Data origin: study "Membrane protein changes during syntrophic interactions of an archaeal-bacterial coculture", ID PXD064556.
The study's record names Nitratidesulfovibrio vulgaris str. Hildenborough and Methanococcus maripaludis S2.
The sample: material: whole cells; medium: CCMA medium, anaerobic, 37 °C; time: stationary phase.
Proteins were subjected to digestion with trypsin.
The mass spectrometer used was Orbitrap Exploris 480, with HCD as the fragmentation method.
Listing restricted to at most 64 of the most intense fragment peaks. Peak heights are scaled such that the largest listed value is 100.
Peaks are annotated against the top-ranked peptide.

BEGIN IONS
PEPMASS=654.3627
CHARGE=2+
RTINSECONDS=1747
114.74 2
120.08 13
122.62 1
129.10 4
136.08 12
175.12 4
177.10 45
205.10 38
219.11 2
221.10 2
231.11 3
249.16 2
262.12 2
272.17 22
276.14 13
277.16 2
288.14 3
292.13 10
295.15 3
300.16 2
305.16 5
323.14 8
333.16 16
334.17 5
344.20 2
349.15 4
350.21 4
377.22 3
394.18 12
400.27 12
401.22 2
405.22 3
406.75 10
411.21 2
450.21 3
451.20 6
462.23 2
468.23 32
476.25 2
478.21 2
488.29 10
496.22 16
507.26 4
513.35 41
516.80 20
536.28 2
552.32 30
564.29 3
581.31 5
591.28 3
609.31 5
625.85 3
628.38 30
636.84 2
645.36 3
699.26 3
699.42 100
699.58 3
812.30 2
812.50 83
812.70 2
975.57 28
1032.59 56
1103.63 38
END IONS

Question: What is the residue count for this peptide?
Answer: 12 residues.

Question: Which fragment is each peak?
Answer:
  175.12 y1 +R
  272.17 y2 +P
  400.27 y3 +K
  513.35 y4 +L
  628.38 y5 +D
  699.42 y6 +A
  350.21 y6 2+
  812.50 y7 +I
  406.75 y7 2+
  975.57 y8 +Y
  488.29 y8 2+
  1032.59 y9 +G
  516.80 y9 2+
  1103.63 y10 +A
  552.32 y10 2+
  625.85 y11 2+ +F
  205.10 b2 +GF
  276.14 b3 +A
  333.16 b4 +G
  496.22 b5 +Y
  609.31 b6 +I
  478.21 b5-H2O
  177.10 a2
  305.16 a4
  468.23 a5
  581.31 a6
  645.36 p-H2O 2+
  219.11 internal FA
  221.10 internal GY
  249.16 internal YI-CO
  277.16 internal YI
  292.13 internal AGY
  300.16 internal IAD
  405.22 internal AGYI
  120.08 immonium F
  136.08 immonium Y

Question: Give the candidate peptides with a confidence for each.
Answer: GFAGYIADLKPR
ID confidence: secure

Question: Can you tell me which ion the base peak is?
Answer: At m/z 699.42 the ion is y6, which denotes the last 6 residues (ADLKPR), charge 1+.